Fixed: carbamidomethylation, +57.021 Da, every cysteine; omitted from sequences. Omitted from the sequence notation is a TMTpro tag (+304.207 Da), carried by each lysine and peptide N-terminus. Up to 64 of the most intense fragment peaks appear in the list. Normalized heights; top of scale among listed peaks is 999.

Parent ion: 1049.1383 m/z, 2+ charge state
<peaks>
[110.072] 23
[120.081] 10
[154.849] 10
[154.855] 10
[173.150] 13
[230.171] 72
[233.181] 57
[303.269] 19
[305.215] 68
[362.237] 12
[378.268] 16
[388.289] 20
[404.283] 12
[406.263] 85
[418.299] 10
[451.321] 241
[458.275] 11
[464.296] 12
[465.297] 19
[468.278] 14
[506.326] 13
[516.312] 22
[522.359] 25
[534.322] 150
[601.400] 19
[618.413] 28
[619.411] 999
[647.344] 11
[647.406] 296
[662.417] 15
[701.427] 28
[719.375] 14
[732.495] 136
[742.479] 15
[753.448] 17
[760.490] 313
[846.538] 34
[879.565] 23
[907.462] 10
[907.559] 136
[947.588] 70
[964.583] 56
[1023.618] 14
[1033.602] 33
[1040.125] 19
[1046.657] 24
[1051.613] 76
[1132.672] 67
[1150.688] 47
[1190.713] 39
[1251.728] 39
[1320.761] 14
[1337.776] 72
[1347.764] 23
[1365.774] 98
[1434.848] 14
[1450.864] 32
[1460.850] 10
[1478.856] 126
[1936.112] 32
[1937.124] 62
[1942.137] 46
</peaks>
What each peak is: {"y1 +K": 451.321, "y2 +A": 522.359, "y3 +P": 619.411, "y4 +I": 732.495, "y5 +N": 846.538, "y6 +T": 947.588, "y7 +V": 1046.657, "y9 +GS": 1190.713, "y10 +F": 1337.776, "y11 +I": 1450.864, "b1 +T": 406.263, "b2 +Q": 534.322, "b3 +L": 647.406, "b4 +I": 760.490, "b5 +F": 907.559, "b6 +G": 964.583, "b7 +S": 1051.613, "b8 +V": 1150.688, "b9 +T": 1251.728, "b10 +N": 1365.774, "b11 +I": 1478.856, "y3-H2O": 601.400, "y10-NH3": 1320.761, "b2-H2O": 516.312, "b4-H2O": 742.479, "b7-H2O": 1033.602, "b8-H2O": 1132.672, "b10-H2O": 1347.764, "b11-H2O": 1460.850, "a1": 378.268, "a2": 506.326, "a5": 879.565, "a7": 1023.618, "precursor-H2O^2": 1040.125, "imm F": 120.081, "intact tag": 305.215}
Candidate: TQLIFGSVTNIPAK
Est. probability: 0.99
Modified residues: only the fixed ones; Share of listed intensity explained: 85%; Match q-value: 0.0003; Source protein: Anaphase-promoting complex subunit 1 (ANAPC1, Q9H1A4); Position in protein: 464-477; Organism: Homo sapiens; Neutral mass: 2096.262 Da; Order not fixed by the main ion series: none

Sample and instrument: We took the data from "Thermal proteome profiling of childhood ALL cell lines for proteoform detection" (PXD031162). The analysed material came from Homo sapiens. Conditions of this sample: material: cells; health: childhood B cell precursor acute lymphoblastic leukemia; extract: soluble protein after heat treatment; fraction: 57. Proteolysis was carried out with trypsin. Tandem mass spectra were obtained on Q Exactive HF by means of HCD fragmentation.